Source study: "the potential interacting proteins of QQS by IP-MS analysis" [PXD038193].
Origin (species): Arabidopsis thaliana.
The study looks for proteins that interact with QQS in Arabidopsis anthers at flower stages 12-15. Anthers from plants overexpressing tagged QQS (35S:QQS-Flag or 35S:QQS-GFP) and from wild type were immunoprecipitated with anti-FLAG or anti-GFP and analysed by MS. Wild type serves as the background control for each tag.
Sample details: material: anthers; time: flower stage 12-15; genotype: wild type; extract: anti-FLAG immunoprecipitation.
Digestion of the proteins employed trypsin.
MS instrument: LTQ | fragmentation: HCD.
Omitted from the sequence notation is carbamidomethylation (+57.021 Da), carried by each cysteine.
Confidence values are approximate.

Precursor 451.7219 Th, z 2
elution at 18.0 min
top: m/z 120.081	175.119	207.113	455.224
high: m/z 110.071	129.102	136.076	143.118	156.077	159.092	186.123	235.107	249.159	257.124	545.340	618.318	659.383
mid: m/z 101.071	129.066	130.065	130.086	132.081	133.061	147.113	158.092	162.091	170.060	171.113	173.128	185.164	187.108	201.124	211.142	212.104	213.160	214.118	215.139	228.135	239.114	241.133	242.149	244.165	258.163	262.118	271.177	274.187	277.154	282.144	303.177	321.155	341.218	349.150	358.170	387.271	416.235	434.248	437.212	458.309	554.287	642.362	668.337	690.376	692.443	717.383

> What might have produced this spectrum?
SFNVPTTH
Match confidence: 99%

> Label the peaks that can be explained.
110.071 imm H; 120.081 imm F; 156.077 y1; 207.113 a2; 235.107 b2; 239.114 y2-H2O; 257.124 y2; 321.155 a3; 349.150 b3; 358.170 y3; 437.212 y4-H2O; 455.224 y4; 554.287 y5; 668.337 y6

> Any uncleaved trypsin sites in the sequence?
It has none.